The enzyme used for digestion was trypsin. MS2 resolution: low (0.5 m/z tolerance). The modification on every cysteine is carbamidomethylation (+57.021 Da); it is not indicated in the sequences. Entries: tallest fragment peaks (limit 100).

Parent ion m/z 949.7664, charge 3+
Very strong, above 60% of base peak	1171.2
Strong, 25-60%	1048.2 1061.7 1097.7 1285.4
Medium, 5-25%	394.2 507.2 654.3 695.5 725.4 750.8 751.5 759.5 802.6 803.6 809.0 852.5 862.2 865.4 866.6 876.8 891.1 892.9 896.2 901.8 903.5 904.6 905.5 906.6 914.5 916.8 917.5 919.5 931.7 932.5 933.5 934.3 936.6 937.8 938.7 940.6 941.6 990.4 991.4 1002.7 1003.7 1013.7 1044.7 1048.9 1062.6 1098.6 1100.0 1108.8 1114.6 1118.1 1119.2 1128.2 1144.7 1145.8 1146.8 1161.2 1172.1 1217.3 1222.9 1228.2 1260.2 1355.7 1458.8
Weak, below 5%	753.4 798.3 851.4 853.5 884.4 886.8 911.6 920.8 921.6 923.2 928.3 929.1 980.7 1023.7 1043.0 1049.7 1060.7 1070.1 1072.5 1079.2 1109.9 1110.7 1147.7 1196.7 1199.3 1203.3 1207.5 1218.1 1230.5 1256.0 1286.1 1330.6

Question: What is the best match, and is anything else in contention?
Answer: DYDIFVDFESVQPTDEEKEVWEK
Match confidence: very high

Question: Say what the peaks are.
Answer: 394.2 b3, 507.2 b4, 654.3 b5, 695.5 y11++, 753.4 b6, 759.5 y12++, 809.0 y13++, 852.5 y14++, 1048.2 y17++, 1097.7 y18++, 1171.2 y19++, 1285.4 y21++, 1330.6 b11

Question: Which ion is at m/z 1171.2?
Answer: The peak at m/z 1171.2 is assigned to y19++, which represents the last 19 residues (FVDFESVQPTDEEKEVWEK), charge 2+.

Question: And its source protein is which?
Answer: CYRIA/CYRIB Rac1 binding domain-containing protein (A0A8W8L7E3), residues 75 to 97; number of other genes with the same peptide: 1.

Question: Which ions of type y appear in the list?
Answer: y11, y12, y13, y14, y17, y18, y19 and y21.